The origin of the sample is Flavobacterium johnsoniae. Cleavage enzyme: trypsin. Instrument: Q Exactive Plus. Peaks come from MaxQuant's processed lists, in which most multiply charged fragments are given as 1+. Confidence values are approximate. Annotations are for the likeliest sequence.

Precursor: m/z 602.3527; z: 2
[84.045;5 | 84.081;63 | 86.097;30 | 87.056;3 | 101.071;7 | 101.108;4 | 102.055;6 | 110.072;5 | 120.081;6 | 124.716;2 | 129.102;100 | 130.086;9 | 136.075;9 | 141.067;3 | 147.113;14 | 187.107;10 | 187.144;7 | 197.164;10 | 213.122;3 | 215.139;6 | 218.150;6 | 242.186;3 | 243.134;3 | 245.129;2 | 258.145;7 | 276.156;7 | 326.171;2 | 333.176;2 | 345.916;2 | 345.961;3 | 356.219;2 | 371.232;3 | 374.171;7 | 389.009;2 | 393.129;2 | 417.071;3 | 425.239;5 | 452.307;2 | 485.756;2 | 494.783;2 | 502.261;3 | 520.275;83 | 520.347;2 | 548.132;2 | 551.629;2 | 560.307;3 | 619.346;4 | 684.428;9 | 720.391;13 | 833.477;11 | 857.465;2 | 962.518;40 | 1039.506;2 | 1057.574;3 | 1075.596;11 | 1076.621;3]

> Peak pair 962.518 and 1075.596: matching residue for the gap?
Observed 113.078, residue mass 113.084, matched to leucine or isoleucine (L/I).

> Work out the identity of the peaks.
y1 (147.113); y2 (276.156); y4 (520.275); y5 (619.346); y6 (720.391); y7 (833.477); y8 (962.518); y9 (1075.596); b2 (242.186); b3 (371.232); b6 (684.428); y1-H2O (129.102); y1-NH3 (130.086); y2-H2O (258.145); y4-H2O (502.261); a1 (101.108); internal IT-CO (187.144); internal IT (215.139); internal IE (243.134); internal PF (245.129); internal IEI (356.219); internal PFE (374.171); imm E-H2O (84.045); imm K-NH3 (84.081); imm L/I (86.097); imm E (102.055); imm F (120.081)

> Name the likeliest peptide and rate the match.
#1 KIEITVPFEK 99%

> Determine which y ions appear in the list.
y1, y2, y4, y5, y6, y7, y8 and y9.

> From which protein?
Putative auto-transporter adhesin, head GIN domain (SAMN05444388_115106, A0A1M5V383), residues 100 to 109.

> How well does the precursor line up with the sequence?
m/z (calc) = 602.3528; error = -0.2 ppm.

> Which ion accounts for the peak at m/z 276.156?
mz=276.156; ion=y2; description=the last 2 residues (EK), charge 1+